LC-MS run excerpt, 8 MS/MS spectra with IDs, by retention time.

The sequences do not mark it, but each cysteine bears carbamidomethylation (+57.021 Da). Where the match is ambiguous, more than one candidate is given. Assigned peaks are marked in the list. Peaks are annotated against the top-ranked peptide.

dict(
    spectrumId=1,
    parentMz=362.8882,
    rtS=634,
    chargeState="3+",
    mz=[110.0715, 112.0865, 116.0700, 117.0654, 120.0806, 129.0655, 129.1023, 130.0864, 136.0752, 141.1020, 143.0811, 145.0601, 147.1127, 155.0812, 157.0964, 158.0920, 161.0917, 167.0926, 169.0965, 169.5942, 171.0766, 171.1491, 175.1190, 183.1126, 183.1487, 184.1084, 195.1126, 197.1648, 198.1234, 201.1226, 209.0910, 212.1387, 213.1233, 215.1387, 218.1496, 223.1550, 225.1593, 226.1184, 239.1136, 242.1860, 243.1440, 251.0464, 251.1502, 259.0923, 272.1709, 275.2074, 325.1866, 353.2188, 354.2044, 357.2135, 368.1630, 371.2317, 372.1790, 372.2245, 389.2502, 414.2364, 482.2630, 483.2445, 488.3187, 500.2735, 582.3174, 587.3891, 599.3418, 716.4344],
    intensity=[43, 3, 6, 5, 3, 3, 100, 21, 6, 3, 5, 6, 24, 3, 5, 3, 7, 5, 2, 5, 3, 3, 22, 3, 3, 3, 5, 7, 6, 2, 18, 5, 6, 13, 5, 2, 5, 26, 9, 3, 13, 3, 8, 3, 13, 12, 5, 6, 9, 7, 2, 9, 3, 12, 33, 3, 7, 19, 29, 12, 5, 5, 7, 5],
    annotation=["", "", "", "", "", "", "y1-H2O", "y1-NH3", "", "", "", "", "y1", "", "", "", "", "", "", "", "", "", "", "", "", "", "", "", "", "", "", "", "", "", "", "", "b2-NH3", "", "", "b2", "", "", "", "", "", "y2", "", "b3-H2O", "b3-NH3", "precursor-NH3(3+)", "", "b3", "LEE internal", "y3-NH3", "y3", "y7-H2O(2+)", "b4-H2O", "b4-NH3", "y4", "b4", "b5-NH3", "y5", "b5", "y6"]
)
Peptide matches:
1) KLEEVVNKK - 0.99
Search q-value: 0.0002
From protein: Zinc finger CCCH domain-containing protein 15 (ZC3H15, Q8WU90)
Order taken from the database: K1-L2

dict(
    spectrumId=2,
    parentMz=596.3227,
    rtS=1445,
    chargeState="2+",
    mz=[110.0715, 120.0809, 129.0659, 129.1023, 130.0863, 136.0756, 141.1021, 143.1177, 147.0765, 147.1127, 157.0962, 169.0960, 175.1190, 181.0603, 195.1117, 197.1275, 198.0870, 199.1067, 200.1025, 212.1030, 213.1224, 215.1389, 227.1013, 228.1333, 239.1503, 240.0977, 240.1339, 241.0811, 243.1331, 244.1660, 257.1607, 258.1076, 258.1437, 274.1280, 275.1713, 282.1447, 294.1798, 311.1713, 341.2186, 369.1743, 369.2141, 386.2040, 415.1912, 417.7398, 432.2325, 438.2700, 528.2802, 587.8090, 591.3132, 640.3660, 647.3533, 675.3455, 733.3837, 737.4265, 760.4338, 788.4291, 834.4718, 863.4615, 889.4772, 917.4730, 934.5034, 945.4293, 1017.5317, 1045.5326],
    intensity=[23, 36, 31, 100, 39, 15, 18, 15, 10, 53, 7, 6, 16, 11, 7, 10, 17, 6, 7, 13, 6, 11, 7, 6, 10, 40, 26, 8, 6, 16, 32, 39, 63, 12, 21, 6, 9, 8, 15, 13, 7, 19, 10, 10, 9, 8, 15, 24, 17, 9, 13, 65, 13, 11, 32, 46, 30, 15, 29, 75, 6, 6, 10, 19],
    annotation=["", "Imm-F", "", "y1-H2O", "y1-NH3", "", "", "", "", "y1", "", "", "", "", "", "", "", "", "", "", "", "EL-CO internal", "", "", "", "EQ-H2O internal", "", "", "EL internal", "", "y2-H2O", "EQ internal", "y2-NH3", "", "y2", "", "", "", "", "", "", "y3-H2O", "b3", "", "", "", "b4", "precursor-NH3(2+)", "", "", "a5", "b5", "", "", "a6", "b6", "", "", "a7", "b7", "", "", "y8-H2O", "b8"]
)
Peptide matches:
1) REELFIEQK - 0.99
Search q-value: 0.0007
From protein: U3 small nucleolar RNA-associated protein NOL7 (NOL7, Q9UMY1)
Order taken from the database: R1-E3

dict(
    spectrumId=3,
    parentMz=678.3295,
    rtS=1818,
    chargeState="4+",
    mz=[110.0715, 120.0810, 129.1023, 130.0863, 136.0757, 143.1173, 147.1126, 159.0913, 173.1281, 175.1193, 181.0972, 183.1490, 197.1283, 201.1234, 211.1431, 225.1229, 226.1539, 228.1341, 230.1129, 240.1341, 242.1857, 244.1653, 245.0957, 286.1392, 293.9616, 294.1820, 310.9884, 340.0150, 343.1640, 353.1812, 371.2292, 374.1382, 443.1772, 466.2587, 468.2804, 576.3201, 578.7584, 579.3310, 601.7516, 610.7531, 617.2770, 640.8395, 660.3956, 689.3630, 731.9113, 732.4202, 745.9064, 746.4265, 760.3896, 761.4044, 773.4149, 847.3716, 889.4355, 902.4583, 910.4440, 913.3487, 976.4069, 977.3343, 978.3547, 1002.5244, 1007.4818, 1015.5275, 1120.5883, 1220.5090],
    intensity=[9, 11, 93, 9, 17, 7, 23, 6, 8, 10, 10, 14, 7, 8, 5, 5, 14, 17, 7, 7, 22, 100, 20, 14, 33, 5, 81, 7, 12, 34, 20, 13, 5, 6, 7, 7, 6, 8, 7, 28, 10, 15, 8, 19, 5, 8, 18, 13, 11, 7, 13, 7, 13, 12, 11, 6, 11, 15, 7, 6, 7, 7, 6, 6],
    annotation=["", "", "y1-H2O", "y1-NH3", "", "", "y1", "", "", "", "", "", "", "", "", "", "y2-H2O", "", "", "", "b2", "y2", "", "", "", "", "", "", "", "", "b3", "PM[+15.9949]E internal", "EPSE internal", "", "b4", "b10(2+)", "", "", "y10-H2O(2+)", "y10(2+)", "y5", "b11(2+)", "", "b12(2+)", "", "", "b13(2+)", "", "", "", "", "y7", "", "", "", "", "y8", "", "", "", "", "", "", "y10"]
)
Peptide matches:
1) IKEPIKEPSEEPLPM[+15.9949]ETEEEDPK - 0.99
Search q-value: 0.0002
From protein: Transcription elongation regulator 1 (TCERG1, O14776)
Order taken from the database: I1-K2, I5-E10, P14-M15, T17-E18, E19-D21

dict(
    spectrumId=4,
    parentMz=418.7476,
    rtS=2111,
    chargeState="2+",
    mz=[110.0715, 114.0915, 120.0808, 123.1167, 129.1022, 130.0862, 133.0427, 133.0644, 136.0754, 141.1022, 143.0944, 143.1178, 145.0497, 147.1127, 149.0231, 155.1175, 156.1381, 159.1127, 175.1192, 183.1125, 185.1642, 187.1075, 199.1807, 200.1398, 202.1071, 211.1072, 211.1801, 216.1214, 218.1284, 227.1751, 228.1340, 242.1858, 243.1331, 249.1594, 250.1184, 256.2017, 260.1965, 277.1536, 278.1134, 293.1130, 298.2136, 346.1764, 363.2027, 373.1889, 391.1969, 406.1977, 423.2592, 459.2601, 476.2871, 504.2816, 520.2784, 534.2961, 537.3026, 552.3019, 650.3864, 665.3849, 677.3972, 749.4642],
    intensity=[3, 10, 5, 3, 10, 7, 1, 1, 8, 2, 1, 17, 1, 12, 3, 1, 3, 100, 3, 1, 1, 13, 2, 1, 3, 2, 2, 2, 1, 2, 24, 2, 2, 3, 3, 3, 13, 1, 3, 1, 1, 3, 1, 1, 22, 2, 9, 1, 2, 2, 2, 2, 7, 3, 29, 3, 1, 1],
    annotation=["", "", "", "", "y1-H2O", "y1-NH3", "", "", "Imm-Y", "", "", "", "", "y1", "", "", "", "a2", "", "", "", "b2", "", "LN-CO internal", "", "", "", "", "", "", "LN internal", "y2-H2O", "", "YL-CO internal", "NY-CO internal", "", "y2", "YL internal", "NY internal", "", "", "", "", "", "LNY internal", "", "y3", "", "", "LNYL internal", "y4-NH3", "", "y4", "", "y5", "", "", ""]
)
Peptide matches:
1) SVLNYLK - 0.99
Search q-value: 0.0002
From protein: Testis-expressed protein 30 (TEX30, Q5JUR7)
Order taken from the database: S1-V2

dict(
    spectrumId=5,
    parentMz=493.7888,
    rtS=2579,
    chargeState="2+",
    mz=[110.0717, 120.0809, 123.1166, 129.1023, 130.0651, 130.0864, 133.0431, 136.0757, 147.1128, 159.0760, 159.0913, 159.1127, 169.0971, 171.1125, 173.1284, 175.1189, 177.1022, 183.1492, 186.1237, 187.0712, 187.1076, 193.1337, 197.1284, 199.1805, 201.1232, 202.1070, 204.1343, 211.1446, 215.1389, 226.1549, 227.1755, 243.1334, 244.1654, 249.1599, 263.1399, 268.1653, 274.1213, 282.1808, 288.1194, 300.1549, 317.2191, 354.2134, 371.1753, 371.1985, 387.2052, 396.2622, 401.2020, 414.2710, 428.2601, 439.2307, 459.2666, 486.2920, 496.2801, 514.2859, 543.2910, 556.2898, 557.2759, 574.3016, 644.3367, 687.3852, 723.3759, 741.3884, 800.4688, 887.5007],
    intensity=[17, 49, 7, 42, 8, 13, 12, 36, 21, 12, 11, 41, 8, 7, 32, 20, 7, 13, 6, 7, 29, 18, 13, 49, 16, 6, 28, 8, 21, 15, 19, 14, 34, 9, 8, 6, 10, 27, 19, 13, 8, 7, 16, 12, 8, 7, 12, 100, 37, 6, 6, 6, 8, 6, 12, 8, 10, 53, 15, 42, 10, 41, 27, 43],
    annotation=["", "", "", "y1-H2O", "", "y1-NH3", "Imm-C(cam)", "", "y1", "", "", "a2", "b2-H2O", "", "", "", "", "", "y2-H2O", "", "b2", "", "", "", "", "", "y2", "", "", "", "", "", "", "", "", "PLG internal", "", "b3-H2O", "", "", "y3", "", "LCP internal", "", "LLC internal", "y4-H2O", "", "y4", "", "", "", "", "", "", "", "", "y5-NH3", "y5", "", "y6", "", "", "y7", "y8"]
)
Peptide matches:
1) VSLLCPLGK - 0.99
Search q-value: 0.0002
From protein: E3 SUMO-protein ligase PIAS1 (PIAS1, O75925)
Order taken from the database: none

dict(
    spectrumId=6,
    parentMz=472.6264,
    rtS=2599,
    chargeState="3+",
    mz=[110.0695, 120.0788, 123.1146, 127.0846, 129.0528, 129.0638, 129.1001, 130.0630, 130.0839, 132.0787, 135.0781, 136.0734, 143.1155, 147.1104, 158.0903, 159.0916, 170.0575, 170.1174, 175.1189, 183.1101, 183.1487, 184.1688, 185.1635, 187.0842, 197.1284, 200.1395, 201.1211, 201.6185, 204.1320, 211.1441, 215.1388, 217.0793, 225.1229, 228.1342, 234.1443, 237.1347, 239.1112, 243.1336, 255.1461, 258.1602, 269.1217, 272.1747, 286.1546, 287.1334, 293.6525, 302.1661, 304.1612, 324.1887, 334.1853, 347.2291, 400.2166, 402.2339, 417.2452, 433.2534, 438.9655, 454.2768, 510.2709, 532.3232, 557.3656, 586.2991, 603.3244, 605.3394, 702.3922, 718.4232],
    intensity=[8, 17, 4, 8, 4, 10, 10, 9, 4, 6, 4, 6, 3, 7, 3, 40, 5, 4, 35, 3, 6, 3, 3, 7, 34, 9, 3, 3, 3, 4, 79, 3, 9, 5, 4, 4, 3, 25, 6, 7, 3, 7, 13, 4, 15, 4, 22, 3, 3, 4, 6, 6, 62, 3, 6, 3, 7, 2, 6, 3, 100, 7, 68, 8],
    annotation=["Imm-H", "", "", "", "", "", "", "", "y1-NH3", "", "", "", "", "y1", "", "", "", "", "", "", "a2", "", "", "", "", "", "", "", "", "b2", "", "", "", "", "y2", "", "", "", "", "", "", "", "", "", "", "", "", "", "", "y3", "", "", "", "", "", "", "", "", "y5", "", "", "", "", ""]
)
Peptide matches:
1) LPVHVVVDPILSK - 0.90
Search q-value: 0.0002
From protein: DNA repair and recombination protein RAD54-like (RAD54L, Q92698)
Order taken from the database: L1-P2, V3-D8, P9-I10

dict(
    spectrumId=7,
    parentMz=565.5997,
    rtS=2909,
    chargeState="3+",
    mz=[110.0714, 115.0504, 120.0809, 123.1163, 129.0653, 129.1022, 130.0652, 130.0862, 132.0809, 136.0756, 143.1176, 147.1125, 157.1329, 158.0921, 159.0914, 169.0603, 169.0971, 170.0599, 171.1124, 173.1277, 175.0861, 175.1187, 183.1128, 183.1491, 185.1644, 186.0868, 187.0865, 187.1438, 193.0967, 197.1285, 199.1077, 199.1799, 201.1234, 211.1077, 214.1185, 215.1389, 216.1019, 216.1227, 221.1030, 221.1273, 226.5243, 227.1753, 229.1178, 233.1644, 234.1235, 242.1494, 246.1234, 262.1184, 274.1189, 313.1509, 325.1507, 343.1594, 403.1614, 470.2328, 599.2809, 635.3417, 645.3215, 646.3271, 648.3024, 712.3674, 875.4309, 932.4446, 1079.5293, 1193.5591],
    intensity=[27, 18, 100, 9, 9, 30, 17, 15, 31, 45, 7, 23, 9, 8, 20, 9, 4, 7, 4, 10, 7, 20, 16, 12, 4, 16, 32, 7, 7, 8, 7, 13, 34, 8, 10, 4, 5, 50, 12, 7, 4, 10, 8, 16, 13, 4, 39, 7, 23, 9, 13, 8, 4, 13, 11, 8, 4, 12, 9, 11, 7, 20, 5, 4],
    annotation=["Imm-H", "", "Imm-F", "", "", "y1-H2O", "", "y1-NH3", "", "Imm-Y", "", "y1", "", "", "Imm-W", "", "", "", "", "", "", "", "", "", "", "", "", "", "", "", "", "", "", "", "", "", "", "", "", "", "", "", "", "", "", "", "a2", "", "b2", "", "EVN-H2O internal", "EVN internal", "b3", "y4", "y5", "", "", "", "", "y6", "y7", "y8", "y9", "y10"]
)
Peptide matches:
1) SWEVNFGYIEHGEK - 0.99
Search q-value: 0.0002
From protein: Protein FRA10AC1 (FRA10AC1, Q70Z53)
Order taken from the database: S1-W2, H11-E13

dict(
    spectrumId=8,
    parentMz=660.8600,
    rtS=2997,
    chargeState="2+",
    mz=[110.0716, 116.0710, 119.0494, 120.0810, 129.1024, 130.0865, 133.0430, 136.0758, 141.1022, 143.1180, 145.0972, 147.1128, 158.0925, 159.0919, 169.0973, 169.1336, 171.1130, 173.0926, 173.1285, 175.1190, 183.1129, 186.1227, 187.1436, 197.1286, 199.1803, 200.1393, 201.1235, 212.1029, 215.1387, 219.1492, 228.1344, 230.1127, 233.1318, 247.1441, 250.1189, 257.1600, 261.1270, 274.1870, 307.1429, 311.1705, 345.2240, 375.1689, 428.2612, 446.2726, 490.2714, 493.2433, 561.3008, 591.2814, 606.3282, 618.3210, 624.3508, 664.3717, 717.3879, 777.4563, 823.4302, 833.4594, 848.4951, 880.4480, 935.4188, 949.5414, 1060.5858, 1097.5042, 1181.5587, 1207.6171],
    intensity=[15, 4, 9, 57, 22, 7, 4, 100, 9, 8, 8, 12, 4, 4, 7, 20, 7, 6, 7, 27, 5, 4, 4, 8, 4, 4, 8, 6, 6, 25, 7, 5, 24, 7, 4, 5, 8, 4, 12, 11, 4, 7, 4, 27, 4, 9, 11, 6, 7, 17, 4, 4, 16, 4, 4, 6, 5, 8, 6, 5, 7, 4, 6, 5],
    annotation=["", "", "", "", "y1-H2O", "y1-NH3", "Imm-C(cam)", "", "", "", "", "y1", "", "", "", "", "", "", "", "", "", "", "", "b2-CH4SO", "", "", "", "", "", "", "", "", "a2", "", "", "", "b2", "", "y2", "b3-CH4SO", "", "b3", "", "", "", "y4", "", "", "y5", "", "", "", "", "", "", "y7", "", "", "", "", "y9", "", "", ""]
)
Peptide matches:
1) M[+15.9949]ININILSVCK - 0.90
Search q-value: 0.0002
From protein: Very-long-chain 3-oxoacyl-CoA reductase (HSD17B12, Q53GQ0)
Order taken from the database: M1-I2, N5-I6, S8-V9

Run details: The origin of the sample is Homo sapiens. Affinity pull-down of Flag-tagged CaMKK2 from 293T cells under cystine starvation to identify CaMKK2-binding proteins. Flag-CaMKK2 immunoprecipitate is compared with an empty vector Flag control. Flag immunoprecipitation from 293T cells overexpressing Flag-EV or Flag-CaMKK2; SDS-PAGE separation, in-gel digestion, peptide extraction; LC-MS/MS on Q Exactive; Proteome Discoverer 2.1. The sample: strain: HEK293T; material: cells; genotype: Flag empty vector; treatment: pull-down control (Flag empty vector); extract: anti-Flag immunoprecipitate. Protease for the digest: trypsin. MS instrument: Q Exactive | fragmentation: HCD.